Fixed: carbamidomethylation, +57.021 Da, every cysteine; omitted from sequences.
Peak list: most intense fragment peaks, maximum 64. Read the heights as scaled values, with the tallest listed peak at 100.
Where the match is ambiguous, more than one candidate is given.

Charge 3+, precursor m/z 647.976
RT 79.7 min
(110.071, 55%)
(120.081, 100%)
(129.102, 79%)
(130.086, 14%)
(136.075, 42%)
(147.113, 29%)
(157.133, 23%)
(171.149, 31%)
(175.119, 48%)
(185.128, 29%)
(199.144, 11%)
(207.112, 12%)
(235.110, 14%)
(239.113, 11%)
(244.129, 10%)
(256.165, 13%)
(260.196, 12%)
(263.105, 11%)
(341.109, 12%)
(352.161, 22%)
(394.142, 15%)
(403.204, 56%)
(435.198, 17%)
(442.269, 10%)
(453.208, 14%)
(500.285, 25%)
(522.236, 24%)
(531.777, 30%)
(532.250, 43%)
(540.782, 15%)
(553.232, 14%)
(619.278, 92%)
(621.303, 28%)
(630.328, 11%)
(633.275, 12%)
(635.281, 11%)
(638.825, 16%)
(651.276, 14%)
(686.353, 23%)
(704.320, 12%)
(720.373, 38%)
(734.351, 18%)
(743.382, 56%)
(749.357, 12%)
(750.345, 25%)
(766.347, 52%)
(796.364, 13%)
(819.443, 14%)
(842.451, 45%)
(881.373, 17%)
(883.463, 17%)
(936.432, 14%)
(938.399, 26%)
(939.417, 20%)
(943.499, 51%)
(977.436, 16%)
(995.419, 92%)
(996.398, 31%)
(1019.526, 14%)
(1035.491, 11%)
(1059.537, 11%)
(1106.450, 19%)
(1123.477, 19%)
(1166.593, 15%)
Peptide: VVKDFMVQGGDFSEGNGR
Estimated confidence: 99%
Other candidates: none
Modifications: none | Calculated monoisotopic mass: 1940.9051 Da | Share of listed intensity explained: 43% | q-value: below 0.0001 | Source protein: Peptidyl-prolyl cis-trans isomerase G (Ppig, A2AR02) | Residues: 68-85 | Protein's organism: Mus musculus | Precursor neutral mass: 1940.906 Da
Peak annotations:
(110.071, 55%) <unassigned>
(120.081, 100%) <imm. F>
(129.102, 79%) <unassigned>
(130.086, 14%) <unassigned>
(136.075, 42%) <unassigned>
(147.113, 29%) <unassigned>
(157.133, 23%) <unassigned>
(171.149, 31%) <a2>
(175.119, 48%) <y1>
(185.128, 29%) <unassigned>
(199.144, 11%) <b2>
(207.112, 12%) <unassigned>
(235.110, 14%) <unassigned>
(239.113, 11%) <unassigned>
(244.129, 10%) <int KD>
(256.165, 13%) <unassigned>
(260.196, 12%) <unassigned>
(263.105, 11%) <unassigned>
(341.109, 12%) <unassigned>
(352.161, 22%) <unassigned>
(394.142, 15%) <int DFM>
(403.204, 56%) <y4>
(435.198, 17%) <unassigned>
(442.269, 10%) <b4>
(453.208, 14%) <unassigned>
(500.285, 25%) <unassigned>
(522.236, 24%) <int KDFM>
(531.777, 30%) <unassigned>
(532.250, 43%) <y5>
(540.782, 15%) <unassigned>
(553.232, 14%) <y11-H2O^2>
(619.278, 92%) <y6>
(621.303, 28%) <unassigned>
(630.328, 11%) <unassigned>
(633.275, 12%) <unassigned>
(635.281, 11%) <unassigned>
(638.825, 16%) <unassigned>
(651.276, 14%) <unassigned>
(686.353, 23%) <unassigned>
(704.320, 12%) <unassigned>
(720.373, 38%) <b6>
(734.351, 18%) <unassigned>
(743.382, 56%) <unassigned>
(749.357, 12%) <unassigned>
(750.345, 25%) <unassigned>
(766.347, 52%) <y7>
(796.364, 13%) <unassigned>
(819.443, 14%) <b7>
(842.451, 45%) <unassigned>
(881.373, 17%) <y8>
(883.463, 17%) <unassigned>
(936.432, 14%) <unassigned>
(938.399, 26%) <y9>
(939.417, 20%) <unassigned>
(943.499, 51%) <unassigned>
(977.436, 16%) <unassigned>
(995.419, 92%) <y10>
(996.398, 31%) <unassigned>
(1019.526, 14%) <unassigned>
(1035.491, 11%) <unassigned>
(1059.537, 11%) <unassigned>
(1106.450, 19%) <y11-NH3>
(1123.477, 19%) <y11>
(1166.593, 15%) <unassigned>

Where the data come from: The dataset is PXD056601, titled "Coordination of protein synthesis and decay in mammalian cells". organism=Mus musculus. Proteolytic enzyme: trypsin. Fragmentation: HCD; instrument: Orbitrap Exploris 480.